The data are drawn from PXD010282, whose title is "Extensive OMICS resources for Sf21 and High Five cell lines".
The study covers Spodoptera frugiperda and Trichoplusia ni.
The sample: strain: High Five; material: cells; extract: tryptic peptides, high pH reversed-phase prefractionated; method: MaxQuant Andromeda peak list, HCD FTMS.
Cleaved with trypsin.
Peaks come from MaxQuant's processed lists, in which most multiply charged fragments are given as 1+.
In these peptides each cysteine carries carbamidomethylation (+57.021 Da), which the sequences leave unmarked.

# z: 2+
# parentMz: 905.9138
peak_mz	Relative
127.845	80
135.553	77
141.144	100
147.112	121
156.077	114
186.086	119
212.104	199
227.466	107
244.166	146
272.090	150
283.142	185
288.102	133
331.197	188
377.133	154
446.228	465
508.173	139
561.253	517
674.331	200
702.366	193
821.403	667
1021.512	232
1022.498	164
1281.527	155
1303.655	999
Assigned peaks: y12 = 1303.66; y7 = 821.40; y5 = 561.25; y4 = 446.23; y9 = 1021.51; y6 = 674.33; int PN = 212.10; y3 = 331.20; int PNA = 283.14; int SSSD = 377.13; y2 = 244.17; b5 = 508.17; b3-H2O = 288.10; y1 = 147.11; int NA = 186.09
Candidate: MSSSDPNASIFLN[+0.9840]DSPK, probability 98%
Modifications: deamidation on N13 | Formula: C76H119N19O30S | Intensity explained: 80% | Protein: Tryptophan--tRNA ligase, cytoplasmic (LOC113498613, A0A7E5W1V2) | Neutral mass: 1809.813 Da